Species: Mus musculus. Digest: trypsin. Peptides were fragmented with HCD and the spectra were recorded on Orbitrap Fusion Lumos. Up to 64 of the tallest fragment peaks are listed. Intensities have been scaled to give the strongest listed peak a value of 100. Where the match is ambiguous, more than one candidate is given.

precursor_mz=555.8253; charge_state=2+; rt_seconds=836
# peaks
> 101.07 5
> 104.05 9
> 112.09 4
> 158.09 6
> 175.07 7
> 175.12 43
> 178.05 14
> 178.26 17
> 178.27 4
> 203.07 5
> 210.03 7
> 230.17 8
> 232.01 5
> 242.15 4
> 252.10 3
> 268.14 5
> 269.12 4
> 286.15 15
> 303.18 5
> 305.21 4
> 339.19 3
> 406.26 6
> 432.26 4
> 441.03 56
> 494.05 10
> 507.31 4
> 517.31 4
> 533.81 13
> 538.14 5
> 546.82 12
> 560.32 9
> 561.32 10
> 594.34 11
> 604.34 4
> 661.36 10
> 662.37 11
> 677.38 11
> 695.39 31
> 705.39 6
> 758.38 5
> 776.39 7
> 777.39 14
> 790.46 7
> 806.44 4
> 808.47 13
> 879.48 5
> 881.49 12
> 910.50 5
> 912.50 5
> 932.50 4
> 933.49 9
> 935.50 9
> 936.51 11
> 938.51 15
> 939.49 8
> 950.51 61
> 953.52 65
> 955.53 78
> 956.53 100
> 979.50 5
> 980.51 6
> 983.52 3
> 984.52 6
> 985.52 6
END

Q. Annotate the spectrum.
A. {"175.12": "y1+", "303.18": "y2+", "517.31": "y4+", "604.34": "y5+", "705.39": "y6+", "406.26": "b1+", "507.31": "b2+", "594.34": "b3+", "695.39": "b4+", "808.47": "b5+", "158.09": "y1-NH3+", "286.15": "y2-NH3+", "677.38": "b4-H2O+", "790.46": "b5-H2O+", "546.82": "precursor-H2O++", "101.07": "imm. Q", "112.09": "imm. R-NH3", "305.21": "cleaved tag"}

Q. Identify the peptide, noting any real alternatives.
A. [TMTpro]-TTSTLQR
Reliability: confident

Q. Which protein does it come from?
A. Myomesin-1 (Myom1, Q62234), residues 207 to 213.

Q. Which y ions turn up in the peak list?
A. y1, y2, y4, y5 and y6.

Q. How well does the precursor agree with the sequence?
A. Referenced to the computed m/z of 555.8255, the error is -0.4 ppm.